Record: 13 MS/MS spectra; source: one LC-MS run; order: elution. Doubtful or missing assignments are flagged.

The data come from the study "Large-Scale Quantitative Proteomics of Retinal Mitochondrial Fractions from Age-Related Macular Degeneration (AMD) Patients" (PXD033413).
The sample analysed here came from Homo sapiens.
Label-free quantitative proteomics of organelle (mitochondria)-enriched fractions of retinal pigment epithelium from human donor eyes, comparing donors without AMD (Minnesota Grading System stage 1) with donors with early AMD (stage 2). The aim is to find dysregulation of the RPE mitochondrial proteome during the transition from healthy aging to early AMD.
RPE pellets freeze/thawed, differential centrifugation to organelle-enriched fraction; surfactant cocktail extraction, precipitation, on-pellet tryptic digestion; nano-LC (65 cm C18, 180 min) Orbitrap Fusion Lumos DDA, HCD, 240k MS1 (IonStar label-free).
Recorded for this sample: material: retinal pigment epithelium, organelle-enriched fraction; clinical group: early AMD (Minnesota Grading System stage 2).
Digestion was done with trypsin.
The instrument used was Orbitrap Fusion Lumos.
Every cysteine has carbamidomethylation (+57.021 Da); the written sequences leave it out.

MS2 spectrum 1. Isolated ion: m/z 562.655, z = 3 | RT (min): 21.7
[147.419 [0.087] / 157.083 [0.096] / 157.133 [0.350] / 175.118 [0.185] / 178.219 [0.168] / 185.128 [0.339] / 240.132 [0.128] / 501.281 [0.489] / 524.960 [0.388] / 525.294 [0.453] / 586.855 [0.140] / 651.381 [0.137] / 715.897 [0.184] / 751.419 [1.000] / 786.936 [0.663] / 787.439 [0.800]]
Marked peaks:
y15++: 751.419
y16++ iso1: 787.439
y16++: 786.936
y15+++: 501.281
y16+++ iso1: 525.294
y16+++: 524.960
a2: 157.133
b2: 185.128
y1: 175.118
y14++: 715.897
ID: LAAKLSATLEQAAATAR
How sure: fairly high

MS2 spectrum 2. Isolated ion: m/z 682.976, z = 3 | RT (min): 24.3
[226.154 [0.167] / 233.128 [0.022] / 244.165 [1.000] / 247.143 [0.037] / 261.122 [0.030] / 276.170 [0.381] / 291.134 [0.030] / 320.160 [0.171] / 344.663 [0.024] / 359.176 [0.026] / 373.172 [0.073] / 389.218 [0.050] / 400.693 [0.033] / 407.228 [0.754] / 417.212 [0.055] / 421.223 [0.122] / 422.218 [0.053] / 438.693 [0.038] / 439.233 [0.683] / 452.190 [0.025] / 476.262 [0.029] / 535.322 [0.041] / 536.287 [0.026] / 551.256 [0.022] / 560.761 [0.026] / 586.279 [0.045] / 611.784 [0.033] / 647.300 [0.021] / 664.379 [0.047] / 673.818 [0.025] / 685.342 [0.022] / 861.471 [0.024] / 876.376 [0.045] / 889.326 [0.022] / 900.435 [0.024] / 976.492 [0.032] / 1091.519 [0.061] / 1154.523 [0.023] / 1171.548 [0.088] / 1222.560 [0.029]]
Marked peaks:
y10: 1171.548
b7++: 373.172
y3-NH3: 417.212
b8: 876.376
y10++: 586.279
b8++: 438.693
b4: 452.190
y7: 900.435
b6++: 344.663
y10-NH3: 1154.523
y5: 685.342
b5: 551.256
ID: GQHEVHGMP[Oxidation]SANTHNTWK
How sure: fairly high

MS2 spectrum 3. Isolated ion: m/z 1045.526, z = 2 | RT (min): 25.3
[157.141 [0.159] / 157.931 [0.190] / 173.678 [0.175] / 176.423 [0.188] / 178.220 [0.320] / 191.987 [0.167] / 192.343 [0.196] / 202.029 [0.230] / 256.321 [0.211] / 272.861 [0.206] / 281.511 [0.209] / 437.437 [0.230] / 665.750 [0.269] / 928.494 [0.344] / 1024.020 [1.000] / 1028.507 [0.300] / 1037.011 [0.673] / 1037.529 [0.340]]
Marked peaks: no assignments
ID: no reliable match

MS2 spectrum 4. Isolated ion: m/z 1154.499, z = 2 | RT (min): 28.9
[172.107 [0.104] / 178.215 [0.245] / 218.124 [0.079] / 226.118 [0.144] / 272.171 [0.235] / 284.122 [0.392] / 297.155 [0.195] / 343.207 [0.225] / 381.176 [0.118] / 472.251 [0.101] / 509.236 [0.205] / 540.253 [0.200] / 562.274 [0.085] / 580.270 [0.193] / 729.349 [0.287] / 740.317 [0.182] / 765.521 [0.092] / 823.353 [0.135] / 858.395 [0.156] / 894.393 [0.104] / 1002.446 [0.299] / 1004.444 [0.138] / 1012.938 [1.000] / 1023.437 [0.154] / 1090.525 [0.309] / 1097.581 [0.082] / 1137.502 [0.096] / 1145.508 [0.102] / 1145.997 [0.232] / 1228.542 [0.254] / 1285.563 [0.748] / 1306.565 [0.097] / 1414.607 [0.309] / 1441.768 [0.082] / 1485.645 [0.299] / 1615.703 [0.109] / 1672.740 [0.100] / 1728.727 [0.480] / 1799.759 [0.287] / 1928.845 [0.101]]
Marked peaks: no assignments
ID: no reliable match

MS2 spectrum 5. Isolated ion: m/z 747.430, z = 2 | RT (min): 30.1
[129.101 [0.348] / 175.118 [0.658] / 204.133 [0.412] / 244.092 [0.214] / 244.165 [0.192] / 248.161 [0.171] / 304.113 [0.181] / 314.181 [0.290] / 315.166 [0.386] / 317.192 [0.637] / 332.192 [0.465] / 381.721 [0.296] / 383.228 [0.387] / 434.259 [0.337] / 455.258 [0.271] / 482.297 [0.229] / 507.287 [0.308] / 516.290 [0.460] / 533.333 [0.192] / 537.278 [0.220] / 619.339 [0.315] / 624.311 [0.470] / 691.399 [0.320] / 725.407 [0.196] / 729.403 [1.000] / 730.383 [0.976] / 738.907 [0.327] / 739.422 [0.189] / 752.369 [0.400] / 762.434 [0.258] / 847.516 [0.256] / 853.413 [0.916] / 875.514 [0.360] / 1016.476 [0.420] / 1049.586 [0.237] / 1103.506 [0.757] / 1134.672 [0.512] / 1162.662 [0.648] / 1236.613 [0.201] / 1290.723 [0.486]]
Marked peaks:
b11: 1162.662
a11: 1134.672
b12: 1290.723
y3: 332.192
b10-H2O++: 516.290
y2: 204.133
y3-NH3: 315.166
b8: 875.514
y1-H2O: 129.101
p-NH3++: 738.907
b6: 691.399
y6: 619.339
b7++: 381.721
y3-H2O: 314.181
b7: 762.434
b10: 1049.586
ID: RQGHIVAISSIQGK
How sure: fairly high
Likely interfering peptide: SSSESYTQSFQSR [z=2] - y1 175.118, y4 537.278, y5 624.311, y6 752.369, y7 853.413, y8 1016.476, y9 1103.506

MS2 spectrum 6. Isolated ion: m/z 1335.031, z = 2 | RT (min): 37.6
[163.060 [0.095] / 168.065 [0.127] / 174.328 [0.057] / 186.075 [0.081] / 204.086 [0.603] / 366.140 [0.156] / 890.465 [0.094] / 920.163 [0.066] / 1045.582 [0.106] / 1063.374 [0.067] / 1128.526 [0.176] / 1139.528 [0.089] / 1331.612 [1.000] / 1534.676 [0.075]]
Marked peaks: no assignments
ID: no peptide assigned

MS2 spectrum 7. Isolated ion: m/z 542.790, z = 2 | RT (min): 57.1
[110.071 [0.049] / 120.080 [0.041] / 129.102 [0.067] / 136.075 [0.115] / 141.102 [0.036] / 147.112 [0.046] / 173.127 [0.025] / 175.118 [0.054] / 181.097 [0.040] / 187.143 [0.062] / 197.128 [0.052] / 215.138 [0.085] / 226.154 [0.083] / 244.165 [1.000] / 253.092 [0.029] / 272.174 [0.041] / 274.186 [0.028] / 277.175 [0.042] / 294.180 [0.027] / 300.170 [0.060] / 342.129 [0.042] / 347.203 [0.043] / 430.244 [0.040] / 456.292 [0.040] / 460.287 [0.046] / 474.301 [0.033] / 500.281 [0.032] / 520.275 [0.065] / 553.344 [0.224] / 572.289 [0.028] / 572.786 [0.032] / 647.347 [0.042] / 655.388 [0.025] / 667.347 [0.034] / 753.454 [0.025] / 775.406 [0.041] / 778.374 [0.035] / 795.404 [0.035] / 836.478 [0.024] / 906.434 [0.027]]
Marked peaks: no assignments
ID: not identified

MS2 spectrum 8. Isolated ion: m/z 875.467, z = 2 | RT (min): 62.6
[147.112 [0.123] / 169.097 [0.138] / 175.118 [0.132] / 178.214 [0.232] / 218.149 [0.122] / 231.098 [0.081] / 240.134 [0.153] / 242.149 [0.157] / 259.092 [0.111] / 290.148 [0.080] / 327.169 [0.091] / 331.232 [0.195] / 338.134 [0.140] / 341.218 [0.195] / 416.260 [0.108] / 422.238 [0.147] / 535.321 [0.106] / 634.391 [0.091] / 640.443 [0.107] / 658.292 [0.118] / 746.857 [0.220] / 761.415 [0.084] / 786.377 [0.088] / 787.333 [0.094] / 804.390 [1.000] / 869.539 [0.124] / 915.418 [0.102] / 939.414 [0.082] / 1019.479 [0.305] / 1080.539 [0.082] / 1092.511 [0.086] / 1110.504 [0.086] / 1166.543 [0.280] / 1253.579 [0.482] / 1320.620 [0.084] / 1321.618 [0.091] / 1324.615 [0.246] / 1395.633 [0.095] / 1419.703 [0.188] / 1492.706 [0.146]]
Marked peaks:
y3: 331.232
b13: 1419.703
y9: 869.539
y1: 147.112
y2: 218.149
y6: 640.443
b12 iso1: 1321.618
b10: 1110.504
y14++: 761.415
b12: 1320.620
ID: IDICNHQGATPLVLAK
How sure: fairly high

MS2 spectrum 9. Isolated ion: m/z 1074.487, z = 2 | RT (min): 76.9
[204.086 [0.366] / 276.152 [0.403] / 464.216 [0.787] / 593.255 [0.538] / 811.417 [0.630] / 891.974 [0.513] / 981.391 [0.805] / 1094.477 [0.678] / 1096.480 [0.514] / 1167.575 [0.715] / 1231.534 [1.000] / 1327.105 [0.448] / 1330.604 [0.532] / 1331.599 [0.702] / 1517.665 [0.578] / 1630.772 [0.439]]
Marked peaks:
y10: 1231.534
y8: 981.391
y4: 464.216
b11: 1167.575
y11 iso1: 1331.599
y9: 1094.477
y5: 593.255
y11: 1330.604
y2: 276.152
ID: LGEGQFGEVHLCEVEGMEK
How sure: fairly high

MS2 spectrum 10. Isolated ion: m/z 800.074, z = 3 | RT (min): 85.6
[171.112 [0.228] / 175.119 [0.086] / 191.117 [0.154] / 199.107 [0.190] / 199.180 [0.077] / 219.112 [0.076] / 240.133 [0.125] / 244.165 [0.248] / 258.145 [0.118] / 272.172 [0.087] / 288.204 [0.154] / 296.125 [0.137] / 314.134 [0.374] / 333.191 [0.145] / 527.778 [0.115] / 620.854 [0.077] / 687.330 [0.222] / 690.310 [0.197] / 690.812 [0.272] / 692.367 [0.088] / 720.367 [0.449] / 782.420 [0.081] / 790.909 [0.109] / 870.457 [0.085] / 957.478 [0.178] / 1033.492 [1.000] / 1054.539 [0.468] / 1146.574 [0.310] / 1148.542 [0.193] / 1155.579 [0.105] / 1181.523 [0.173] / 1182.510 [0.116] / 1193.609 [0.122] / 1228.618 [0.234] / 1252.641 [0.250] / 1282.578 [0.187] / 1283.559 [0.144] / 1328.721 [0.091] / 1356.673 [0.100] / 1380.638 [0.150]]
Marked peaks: no assignments
ID: no reliable match

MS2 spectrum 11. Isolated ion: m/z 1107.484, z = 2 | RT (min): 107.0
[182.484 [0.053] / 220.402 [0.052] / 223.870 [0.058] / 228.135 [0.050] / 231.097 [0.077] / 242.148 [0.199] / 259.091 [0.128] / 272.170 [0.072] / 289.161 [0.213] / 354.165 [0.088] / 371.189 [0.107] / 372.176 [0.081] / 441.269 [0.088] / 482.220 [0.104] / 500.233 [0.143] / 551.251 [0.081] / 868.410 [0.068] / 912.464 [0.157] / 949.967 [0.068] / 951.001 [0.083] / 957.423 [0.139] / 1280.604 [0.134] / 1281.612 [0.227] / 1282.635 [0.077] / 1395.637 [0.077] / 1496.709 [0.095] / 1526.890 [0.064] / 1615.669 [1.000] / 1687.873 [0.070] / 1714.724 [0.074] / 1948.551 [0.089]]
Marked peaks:
y14: 1615.669
y3: 289.161
int. LQ: 242.148
b4: 500.233
y8: 957.423
b2: 259.091
int. ELQ: 371.189
b4-H2O: 482.220
b3-H2O: 354.165
y5: 551.251
b3: 372.176
a2: 231.097
y15: 1714.724
int. QV: 228.135
ID: EELQVPTDETDFVCFDGGR
How sure: fairly high

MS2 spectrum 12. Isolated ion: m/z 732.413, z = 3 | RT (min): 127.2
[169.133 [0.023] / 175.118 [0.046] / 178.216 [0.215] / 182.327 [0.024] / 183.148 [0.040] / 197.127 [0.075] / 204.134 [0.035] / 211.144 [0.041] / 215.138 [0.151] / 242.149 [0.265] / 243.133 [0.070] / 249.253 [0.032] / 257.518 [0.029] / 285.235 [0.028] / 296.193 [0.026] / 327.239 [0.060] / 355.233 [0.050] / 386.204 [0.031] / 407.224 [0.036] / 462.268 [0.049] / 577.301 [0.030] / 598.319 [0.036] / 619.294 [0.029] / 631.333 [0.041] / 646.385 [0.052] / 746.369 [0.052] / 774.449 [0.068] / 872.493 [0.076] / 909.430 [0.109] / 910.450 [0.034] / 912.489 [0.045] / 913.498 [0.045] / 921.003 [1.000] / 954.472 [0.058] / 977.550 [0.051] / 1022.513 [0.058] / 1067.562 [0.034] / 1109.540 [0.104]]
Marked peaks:
y18++: 921.003
b3: 242.149
y17++: 872.493
y7: 774.449
a4: 327.239
y6: 646.385
y19++: 977.550
b4: 355.233
y4: 462.268
y1: 175.118
y18-NH3++: 912.489
int. LP: 211.144
int. LP-CO: 183.148
ID: AGLLPSGPRPGYAAIQALLSSR
How sure: fairly high

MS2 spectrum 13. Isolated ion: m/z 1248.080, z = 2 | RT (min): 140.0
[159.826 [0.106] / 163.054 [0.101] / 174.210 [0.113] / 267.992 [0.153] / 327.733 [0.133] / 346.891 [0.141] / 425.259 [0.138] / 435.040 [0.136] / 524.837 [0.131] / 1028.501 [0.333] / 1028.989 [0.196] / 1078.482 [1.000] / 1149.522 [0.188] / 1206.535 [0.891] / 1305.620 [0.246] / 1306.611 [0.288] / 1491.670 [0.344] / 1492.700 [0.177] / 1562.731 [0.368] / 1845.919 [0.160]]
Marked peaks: no assignments
ID: unidentified